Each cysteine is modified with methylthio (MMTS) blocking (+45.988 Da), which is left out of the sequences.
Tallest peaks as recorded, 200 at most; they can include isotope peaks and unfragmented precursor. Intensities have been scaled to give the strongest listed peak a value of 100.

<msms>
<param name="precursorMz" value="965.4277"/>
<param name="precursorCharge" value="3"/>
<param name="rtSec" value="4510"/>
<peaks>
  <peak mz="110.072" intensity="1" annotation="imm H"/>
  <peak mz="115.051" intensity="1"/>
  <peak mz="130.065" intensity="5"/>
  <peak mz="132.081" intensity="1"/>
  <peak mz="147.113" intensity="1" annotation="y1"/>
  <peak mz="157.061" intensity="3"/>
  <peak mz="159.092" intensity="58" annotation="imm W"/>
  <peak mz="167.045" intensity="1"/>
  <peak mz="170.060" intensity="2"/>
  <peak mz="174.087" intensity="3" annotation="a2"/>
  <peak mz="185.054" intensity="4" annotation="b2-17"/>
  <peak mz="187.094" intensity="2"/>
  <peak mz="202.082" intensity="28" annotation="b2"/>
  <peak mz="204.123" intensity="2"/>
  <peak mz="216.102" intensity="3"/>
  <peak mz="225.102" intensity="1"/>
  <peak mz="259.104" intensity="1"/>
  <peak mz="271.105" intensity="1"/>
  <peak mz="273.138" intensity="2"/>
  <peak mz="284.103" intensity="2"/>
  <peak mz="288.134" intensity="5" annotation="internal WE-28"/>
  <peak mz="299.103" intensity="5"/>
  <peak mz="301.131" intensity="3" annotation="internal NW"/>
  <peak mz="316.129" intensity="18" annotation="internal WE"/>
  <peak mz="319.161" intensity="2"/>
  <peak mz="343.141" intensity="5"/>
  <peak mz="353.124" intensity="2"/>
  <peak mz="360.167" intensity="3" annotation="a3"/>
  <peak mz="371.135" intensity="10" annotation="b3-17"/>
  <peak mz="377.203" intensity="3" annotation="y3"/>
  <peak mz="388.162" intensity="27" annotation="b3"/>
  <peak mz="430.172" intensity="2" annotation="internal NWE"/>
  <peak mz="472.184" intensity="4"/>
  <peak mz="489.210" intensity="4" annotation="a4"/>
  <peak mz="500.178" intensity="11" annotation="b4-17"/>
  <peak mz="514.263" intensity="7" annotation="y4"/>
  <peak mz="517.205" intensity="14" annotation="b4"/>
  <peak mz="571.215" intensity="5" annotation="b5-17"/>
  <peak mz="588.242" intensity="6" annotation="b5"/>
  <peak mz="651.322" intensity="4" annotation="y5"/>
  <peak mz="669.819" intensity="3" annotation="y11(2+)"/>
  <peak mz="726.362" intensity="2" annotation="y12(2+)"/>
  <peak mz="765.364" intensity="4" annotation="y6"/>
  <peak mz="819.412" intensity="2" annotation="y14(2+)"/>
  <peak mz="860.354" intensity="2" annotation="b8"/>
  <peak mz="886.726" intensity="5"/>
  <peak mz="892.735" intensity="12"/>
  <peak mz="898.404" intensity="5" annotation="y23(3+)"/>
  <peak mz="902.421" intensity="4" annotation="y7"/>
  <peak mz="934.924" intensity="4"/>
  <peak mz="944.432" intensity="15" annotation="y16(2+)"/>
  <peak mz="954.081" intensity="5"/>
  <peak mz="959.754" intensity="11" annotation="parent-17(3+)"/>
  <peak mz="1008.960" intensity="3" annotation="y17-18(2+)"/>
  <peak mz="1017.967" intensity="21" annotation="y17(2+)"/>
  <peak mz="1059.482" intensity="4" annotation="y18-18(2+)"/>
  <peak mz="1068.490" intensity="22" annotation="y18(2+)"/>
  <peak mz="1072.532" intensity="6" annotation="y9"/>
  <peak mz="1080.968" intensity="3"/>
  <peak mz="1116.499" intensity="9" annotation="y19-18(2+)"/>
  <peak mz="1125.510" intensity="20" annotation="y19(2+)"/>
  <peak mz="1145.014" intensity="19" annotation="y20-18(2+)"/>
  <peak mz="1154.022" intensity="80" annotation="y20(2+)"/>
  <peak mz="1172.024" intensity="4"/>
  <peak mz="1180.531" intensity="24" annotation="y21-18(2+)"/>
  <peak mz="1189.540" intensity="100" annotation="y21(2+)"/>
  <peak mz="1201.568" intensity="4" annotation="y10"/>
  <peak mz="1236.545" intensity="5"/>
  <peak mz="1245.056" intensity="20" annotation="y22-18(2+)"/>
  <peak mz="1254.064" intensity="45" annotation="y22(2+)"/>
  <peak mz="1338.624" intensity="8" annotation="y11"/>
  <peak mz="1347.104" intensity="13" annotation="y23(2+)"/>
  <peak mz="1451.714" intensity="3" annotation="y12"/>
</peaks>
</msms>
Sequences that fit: {"SNWEAGNTFTCSVLHEGLHNHHTEK": "very high, 99%"}
Modifications: only the fixed ones | Elemental formula: C123H180N38O40S2 | Calculated monoisotopic mass: 2893.2660 Da | Matched intensity: 89% | Bonds covered: 19 of 24 | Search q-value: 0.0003 | Measured neutral mass: 2893.261 Da | Stretches of unproven order: S1-N2, T10-C11, S12-V13, G17-L18, T23-E24

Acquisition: The peptides come from proteins digested with trypsin. Recorded on LTQ Orbitrap Elite.